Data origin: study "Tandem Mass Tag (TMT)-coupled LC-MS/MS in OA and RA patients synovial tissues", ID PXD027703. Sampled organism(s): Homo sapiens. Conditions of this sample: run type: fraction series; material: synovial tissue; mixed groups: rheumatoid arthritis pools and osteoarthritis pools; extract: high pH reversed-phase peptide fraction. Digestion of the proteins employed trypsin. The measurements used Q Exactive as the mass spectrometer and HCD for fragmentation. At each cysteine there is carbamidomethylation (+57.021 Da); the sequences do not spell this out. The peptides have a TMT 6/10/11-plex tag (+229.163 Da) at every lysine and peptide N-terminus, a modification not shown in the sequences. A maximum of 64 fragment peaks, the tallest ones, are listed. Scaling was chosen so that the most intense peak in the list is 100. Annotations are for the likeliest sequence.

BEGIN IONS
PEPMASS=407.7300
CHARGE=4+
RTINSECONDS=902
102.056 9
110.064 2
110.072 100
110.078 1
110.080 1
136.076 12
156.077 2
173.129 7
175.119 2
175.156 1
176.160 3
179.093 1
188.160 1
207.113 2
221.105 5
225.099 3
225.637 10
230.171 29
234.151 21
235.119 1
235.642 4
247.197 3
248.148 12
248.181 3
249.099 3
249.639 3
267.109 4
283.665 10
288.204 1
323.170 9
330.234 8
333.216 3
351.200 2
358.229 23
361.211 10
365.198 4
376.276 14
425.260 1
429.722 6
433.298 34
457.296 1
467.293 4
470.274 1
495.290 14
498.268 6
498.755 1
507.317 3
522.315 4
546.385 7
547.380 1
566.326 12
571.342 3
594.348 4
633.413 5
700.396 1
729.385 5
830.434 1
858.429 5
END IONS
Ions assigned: y1 +K at 376.276, y2 +G at 433.298, y3 +L at 546.385, y4 +S at 633.413, b1 +Q at 358.229, b2 +H at 495.290, b2 2+ at 248.148, b3 +A at 566.326, b3 2+ at 283.665, b4 +Y at 729.385, b4 2+ at 365.198, b5 +E at 858.429, b5 2+ at 429.722, a1 at 330.234, a2 at 467.293, a5 at 830.434, int(HS) at 225.099, int(EH-H2O) at 249.099, int(EH) at 267.109, imm E at 102.056, imm H at 110.072, imm Y at 136.076, tag ion at 230.171
Putative IDs:
  QHAYEHSLGK (confidence 99%)
Mods: only the fixed ones
Chemical formula: C67[13C]8H116N18[15N]2O20
Calculated mass: 1626.8884 Da
Explained intensity: 72%
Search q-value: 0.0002
Source protein: Perilipin-3 (PLIN3, O60664)
Residues: 248-257
Protein's organism: Homo sapiens
Precursor neutral mass: 1626.891 Da